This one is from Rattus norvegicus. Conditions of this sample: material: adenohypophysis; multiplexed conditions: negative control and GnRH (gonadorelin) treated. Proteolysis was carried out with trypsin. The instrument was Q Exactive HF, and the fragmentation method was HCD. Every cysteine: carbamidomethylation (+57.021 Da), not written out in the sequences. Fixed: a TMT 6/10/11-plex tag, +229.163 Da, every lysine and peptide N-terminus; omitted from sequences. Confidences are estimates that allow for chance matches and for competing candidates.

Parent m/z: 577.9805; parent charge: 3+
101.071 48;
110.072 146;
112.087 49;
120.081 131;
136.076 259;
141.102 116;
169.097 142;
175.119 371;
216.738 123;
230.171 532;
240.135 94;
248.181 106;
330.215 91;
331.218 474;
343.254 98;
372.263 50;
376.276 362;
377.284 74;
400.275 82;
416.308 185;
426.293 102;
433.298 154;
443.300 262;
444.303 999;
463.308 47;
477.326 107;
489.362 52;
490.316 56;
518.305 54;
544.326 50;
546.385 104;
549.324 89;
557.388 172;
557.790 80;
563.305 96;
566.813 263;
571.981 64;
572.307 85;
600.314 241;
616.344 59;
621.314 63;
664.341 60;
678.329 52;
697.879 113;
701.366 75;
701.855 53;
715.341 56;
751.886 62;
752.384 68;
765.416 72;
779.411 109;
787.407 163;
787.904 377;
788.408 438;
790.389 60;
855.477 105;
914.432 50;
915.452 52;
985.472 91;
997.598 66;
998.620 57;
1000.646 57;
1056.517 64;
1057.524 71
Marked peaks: nothing assigned
Putative peptide: no reliable match